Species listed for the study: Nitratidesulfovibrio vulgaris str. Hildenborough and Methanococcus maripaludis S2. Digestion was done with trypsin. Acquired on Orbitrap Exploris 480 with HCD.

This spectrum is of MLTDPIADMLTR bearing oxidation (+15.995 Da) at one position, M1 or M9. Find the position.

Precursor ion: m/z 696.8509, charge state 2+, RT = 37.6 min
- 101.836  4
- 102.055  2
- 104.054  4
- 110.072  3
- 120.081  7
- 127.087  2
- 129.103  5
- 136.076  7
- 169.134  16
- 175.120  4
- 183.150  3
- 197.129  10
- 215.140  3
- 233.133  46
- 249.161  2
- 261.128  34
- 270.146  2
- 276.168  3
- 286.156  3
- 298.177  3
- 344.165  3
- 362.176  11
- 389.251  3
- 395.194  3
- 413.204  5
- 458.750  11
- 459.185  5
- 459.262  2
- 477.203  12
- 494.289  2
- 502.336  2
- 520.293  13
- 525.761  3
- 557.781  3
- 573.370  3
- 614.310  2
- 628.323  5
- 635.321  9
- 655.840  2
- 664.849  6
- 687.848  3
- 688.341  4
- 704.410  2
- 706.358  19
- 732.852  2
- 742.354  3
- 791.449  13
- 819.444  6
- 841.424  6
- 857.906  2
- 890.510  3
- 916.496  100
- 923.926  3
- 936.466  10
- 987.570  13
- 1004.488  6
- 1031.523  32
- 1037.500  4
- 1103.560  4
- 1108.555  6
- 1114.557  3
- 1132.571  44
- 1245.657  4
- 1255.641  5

The site turns out to be M1: M[Oxidation]LTDPIADMLTR. The signal assigned to b2+ at 261.128, y8+ at 916.496 and y10+ at 1132.571 is compatible with M1 and not with M9.

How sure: firm
Annotation: y1+ = 175.120; y2+ = 276.168; y3+ = 389.251; y4+ = 520.293; y5+ = 635.321; y6+ = 706.358; y7+ = 819.444; y8+ = 916.496; y8++ = 458.750; y9+ = 1031.523; y10+ = 1132.571; y11+ = 1245.657; b2+ = 261.128; b3+ = 362.176; b4+ = 477.203; y10-H2O+ = 1114.557; y10-H2O++ = 557.781; b2-CH4SO+ = 197.129; b3-CH4SO+ = 298.177; b3-H2O+ = 344.165; b4-CH4SO+ = 413.204; a2+ = 233.133; prec-CH4SO++ = 664.849; prec-H2O++ = 687.848; prec-NH3++ = 688.341; internal-LT = 215.140; imm M = 104.054